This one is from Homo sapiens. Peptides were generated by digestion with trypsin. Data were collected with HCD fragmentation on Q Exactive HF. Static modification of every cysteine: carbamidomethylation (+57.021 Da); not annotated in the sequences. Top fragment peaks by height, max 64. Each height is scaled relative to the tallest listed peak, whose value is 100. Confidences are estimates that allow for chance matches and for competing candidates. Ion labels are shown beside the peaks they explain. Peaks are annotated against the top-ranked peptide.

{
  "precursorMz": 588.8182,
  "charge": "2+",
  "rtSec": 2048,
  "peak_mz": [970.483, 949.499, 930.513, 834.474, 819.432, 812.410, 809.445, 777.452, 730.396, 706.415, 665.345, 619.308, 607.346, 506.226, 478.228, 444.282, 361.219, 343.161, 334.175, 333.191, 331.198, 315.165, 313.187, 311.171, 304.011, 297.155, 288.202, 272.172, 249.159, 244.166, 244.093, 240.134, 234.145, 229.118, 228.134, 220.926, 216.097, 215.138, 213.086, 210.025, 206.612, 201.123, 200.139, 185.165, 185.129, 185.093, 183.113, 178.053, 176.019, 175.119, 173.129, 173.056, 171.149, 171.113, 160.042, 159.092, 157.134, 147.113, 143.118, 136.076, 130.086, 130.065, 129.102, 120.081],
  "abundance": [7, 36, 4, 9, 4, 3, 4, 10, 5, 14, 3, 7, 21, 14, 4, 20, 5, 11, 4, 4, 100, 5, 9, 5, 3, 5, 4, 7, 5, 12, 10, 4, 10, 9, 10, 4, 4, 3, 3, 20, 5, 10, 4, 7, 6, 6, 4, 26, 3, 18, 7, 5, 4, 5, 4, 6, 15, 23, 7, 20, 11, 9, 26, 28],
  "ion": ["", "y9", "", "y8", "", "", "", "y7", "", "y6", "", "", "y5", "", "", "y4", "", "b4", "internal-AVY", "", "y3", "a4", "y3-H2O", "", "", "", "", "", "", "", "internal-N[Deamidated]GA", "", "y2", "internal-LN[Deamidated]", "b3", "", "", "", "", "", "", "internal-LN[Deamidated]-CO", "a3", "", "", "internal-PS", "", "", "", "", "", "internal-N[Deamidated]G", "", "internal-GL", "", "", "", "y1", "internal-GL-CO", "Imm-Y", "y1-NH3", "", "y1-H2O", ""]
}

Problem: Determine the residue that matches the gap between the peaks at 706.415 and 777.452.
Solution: The difference is 71.037, which corresponds to alanine (A), residue mass 71.037.

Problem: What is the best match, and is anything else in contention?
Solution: GGLN[Deamidated]GAVYLPSK [0.99]

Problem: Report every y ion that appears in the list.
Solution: y1, y2, y3, y4, y5, y6, y7, y8 and y9.

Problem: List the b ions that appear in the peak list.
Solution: b3 and b4.

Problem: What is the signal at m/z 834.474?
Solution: m/z: 834.474 | Ion: y8 | Description: the last 8 residues (GAVYLPSK), charge 1+